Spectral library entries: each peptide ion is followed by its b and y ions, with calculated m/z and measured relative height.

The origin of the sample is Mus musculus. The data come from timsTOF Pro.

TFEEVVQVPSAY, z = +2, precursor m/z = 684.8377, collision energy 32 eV
<peaks>
• (437.203,42.58%) [y4]
• (507.209,59.42%) [b4]
• (536.271,48.51%) [y5]
• (606.277,32.67%) [b5]
• (664.330,41.58%) [y6]
• (705.345,100.00%) [b6]
• (833.404,20.79%) [b7]
• (932.472,70.31%) [b8]
</peaks>

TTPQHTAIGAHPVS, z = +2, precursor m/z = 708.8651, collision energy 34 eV
<peaks>
• (302.171,52.20%) [y3]
• (428.214,44.34%) [b4]
• (439.230,97.41%) [y4]
• (565.273,66.94%) [b5]
• (567.289,100.00%) [y6]
• (666.321,30.44%) [b6]
• (680.373,39.14%) [y7]
• (737.358,48.71%) [b7]
• (751.410,46.09%) [y8]
• (850.442,53.91%) [b8]
• (852.457,60.89%) [y9]
• (907.463,22.61%) [b9]
• (978.500,44.34%) [b10]
• (989.516,42.60%) [y10]
</peaks>

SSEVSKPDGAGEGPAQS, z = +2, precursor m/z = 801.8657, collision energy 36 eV
<peaks>
• (304.114,70.02%) [b3]
• (402.198,50.00%) [y4]
• (403.182,87.99%) [b4]
• (459.220,52.00%) [y5]
• (490.214,27.00%) [b5]
• (588.262,77.00%) [y6]
• (618.309,100.00%) [b6]
• (645.284,47.00%) [y7]
• (773.342,18.99%) [y9]
• (830.389,79.98%) [b8]
• (958.448,50.98%) [b10]
• (985.422,52.98%) [y11]
• (1015.469,9.00%) [b11]
</peaks>

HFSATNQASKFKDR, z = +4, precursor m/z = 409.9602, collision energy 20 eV
<peaks>
• (329.651,47.00%) [b6²⁺]
• (347.206,36.94%) [y5²⁺]
• (372.167,79.93%) [b3]
• (390.722,51.03%) [y6²⁺]
• (418.241,24.50%) [y3]
• (426.240,100.00%) [y7²⁺]
• (443.204,61.04%) [b4]
• (490.270,39.36%) [y8²⁺]
• (544.251,29.32%) [b5]
• (547.291,49.39%) [y9²⁺]
• (565.309,89.55%) [y4]
• (597.815,39.36%) [y10²⁺]
• (633.333,38.96%) [y11²⁺]
• (658.294,55.81%) [b6]
• (676.849,30.93%) [y12²⁺]
• (693.404,27.71%) [y5]
• (731.857,9.23%) [b13²⁺]
• (780.436,30.13%) [y6]
• (786.353,24.10%) [b7]
• (851.473,10.44%) [y7]
• (979.532,17.68%) [y8]
</peaks>

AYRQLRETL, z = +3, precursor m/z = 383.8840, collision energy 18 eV
<peaks>
• (391.209,4.09%) [b3]
• (394.730,9.66%) [b6²⁺]
• (458.272,14.56%) [y7²⁺]
• (459.251,19.31%) [b7²⁺]
• (509.775,100.00%) [b8²⁺]
• (518.293,9.49%) [y4]
• (519.267,11.62%) [b4]
• (539.804,52.05%) [y8²⁺]
• (631.377,19.64%) [y5]
• (632.352,14.73%) [b5]
• (759.436,4.91%) [y6]
</peaks>

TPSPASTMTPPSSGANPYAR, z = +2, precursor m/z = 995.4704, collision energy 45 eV
<peaks>
• (506.272,90.58%) [y4]
• (691.352,35.84%) [y6]
• (773.350,64.16%) [b8]
• (874.398,79.25%) [b9]
• (1019.490,100.00%) [y10]
</peaks>

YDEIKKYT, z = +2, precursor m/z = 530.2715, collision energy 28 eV
<peaks>
• (408.140,100.00%) [b3]
• (521.224,71.44%) [b4]
• (539.319,74.27%) [y4]
• (649.319,89.99%) [b5]
• (652.403,82.86%) [y5]
• (777.414,41.43%) [b6]
• (781.445,94.29%) [y6]
• (896.472,42.85%) [y7]
• (940.477,77.15%) [b7]
</peaks>

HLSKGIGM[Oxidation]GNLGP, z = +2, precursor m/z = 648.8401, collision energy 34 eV
<peaks>
• (338.182,63.92%) [b3]
• (400.219,7.52%) [y4]
• (457.241,63.92%) [y5]
• (466.277,16.54%) [b4]
• (523.299,17.30%) [b5]
• (604.276,38.35%) [y6]
• (636.383,64.65%) [b6]
• (661.297,39.09%) [y7]
• (693.404,65.43%) [b7]
• (774.381,18.80%) [y8]
• (831.403,31.57%) [y9]
• (840.440,34.59%) [b8]
• (897.461,46.61%) [b9]
• (959.498,44.36%) [y10]
• (1011.504,100.00%) [b10]
• (1046.530,44.36%) [y11]
</peaks>

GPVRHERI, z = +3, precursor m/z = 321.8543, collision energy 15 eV
<peaks>
• (355.706,34.89%) [y5²⁺]
• (405.241,100.00%) [y6²⁺]
• (410.251,40.26%) [b4]
• (417.246,30.88%) [y3]
• (453.767,64.45%) [y7²⁺]
• (554.305,38.92%) [y4]
• (676.353,39.60%) [b6]
• (710.406,14.10%) [y5]
</peaks>

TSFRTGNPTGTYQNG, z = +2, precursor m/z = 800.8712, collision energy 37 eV
<peaks>
• (318.141,56.88%) [y3]
• (336.155,40.36%) [b3]
• (481.204,84.42%) [y4]
• (492.257,34.86%) [b4]
• (582.252,10.09%) [y5]
• (593.304,20.18%) [b5]
• (639.273,69.73%) [y6]
• (650.326,46.78%) [b6]
• (740.321,71.58%) [y7]
• (764.369,91.75%) [b7]
• (837.374,100.00%) [y8]
• (861.421,56.88%) [b8]
• (951.417,63.28%) [y9]
• (962.469,75.24%) [b9]
• (1008.438,23.85%) [y10]
• (1019.490,8.26%) [b10]
</peaks>

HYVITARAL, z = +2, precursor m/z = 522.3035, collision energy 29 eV
<peaks>
• (301.130,99.51%) [b2]
• (359.240,40.70%) [y3]
• (400.198,72.07%) [b3]
• (430.277,32.35%) [y4]
• (513.282,19.12%) [b4]
• (531.325,39.70%) [y5]
• (614.330,33.33%) [b5]
• (644.409,63.23%) [y6]
• (743.477,100.00%) [y7]
• (906.541,65.19%) [y8]
</peaks>